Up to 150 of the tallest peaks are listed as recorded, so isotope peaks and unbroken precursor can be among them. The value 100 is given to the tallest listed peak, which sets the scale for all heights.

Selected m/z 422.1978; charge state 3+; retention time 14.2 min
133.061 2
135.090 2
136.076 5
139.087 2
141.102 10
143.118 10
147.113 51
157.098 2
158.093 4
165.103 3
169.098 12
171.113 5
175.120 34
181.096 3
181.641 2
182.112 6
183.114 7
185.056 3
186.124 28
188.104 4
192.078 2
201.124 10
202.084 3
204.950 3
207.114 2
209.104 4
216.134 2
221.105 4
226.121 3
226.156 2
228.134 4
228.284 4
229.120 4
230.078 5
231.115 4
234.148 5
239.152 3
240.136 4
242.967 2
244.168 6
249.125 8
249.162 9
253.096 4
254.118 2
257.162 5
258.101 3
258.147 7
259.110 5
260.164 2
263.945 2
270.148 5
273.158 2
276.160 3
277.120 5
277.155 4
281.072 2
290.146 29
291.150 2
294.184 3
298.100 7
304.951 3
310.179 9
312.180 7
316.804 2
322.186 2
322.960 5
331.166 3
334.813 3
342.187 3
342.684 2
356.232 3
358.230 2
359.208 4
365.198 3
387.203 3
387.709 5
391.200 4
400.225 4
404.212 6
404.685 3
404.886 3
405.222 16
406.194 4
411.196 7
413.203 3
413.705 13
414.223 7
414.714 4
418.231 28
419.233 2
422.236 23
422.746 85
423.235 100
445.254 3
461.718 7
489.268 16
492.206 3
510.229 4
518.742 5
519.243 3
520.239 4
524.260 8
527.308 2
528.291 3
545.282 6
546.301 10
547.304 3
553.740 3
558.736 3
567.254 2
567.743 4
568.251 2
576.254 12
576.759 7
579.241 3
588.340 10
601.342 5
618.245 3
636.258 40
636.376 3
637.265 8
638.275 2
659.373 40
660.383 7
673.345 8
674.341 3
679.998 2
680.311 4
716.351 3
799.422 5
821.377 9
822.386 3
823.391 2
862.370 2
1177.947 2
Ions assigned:
175.120  y1
290.146  y2
492.206  y4
579.241  y5
636.258  y6
821.377  y7
411.196  y7^2
461.718  y8^2
518.742  y9^2
576.254  y10^2
229.120  b2
387.203  b7^2
158.093  y1-NH3
618.245  y6-H2O
510.229  y9-NH3^2
567.254  y10-H2O^2
567.743  y10-NH3^2
201.124  a2
291.150  y2+i
519.243  y9^2+i
576.759  y10^2+i
637.265  y6+i
822.386  y7+i
823.391  y7+2i
Putative peptide: LDNTK[Carbamidomethyl]GSSDDR
Confidence: high
Elemental formula: C48H81N17O23
Monoisotopic mass: 1263.5691 Da
Precursor error: +1.9 ppm
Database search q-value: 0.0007

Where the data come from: The sample originates from Bombyx mori. Conditions of this sample: material: whole animal; time: pupa, day 3 post-pupation; stage: pupa. The proteins underwent trypsin digestion. MS2 spectra: HCD, acquired on Orbitrap Exploris 480.